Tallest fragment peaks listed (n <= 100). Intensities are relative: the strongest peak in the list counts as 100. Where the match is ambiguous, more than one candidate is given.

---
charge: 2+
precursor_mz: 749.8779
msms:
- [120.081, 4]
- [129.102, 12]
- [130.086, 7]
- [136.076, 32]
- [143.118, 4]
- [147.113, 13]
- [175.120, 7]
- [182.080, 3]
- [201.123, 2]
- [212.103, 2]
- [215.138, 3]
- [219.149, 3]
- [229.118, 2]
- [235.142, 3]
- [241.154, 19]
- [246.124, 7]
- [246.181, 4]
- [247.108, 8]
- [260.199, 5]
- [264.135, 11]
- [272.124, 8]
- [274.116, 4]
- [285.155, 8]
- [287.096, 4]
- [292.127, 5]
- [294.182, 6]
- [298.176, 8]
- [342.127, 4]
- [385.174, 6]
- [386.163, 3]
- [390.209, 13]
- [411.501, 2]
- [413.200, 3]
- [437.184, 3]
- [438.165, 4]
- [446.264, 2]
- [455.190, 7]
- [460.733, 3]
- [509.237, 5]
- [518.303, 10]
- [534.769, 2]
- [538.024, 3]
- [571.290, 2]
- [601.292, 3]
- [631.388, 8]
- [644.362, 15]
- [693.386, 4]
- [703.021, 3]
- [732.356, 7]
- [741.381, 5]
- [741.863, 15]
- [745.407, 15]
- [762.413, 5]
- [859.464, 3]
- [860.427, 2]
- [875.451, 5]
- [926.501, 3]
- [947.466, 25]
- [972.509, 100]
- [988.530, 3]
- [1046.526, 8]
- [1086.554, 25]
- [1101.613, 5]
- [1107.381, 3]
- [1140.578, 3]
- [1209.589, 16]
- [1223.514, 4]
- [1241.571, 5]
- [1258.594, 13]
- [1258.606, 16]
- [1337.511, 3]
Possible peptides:
* (+27.99)-IVGDNPEDIKNTR | favoured
Matched peaks: 175.120 (y(1) +R) | 390.209 (y(3) +NT) | 518.303 (y(4) +K) | 631.388 (y(5) +I) | 875.451 (y(7) +ED) | 972.509 (y(8) +P) | 1086.554 (y(9) +N) | 601.292 (y(10)++ +D) | 1258.606 (y(11) +G) | 241.154 (b(2) +(+27.99)-IV) | 298.176 (b(3) +G) | 413.200 (b(4) +D) | 534.769 (y(9)-H2O++) | 1241.571 (y(11)-NH3) | 509.237 (b(5)-H2O) | 272.124 (internal VGD) | 287.096 (internal GDN) | 342.127 (internal PED)

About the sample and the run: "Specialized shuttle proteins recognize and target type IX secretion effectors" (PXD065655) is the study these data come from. Sample: Flavobacterium johnsoniae. Sample details: strain: CJ1827 (streptomycin-resistant derivative of ATCC 17061); material: cell lysate; medium: Casitone Yeast Extract (CYE); extract: anti-GFP co-immunoprecipitation after DSSO cross-linking. The peptides come from proteins digested with trypsin. For these measurements the instrument was Q Exactive Plus. Multiply charged fragments may be listed at their singly charged m/z, since the data were charge-deconvoluted.